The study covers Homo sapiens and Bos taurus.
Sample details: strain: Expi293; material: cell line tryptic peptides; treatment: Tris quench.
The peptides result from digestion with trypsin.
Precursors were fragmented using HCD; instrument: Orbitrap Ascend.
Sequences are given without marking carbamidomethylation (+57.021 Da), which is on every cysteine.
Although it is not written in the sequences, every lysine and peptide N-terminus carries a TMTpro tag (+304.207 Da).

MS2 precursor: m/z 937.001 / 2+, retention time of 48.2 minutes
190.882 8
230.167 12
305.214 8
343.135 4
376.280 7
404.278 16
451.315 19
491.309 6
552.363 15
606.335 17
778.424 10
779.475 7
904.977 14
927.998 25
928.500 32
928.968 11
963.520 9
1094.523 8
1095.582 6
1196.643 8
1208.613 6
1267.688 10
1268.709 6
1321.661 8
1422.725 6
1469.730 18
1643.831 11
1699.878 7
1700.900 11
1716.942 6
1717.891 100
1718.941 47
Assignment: VSDATGQMNLTK (prob. 90%)
Modified residues: only the fixed ones | Monoisotopic mass: 1872.0272 Da | Explained intensity: 43% | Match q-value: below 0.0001 | Measured neutral mass: 1871.987 Da | Residues whose order the peaks leave open: G6-M8, N9-L10
What each peak is: parent-NH3(2+) 928.500, parent-H2O(2+) 927.998, y1 451.315, y11 1469.730, b3 606.335, b1 404.278, y2 552.363, b5 778.424, y9 1267.688, b8 1094.523, y8 1196.643, b10 1321.661, a1 376.280, b2 491.309, b11 1422.725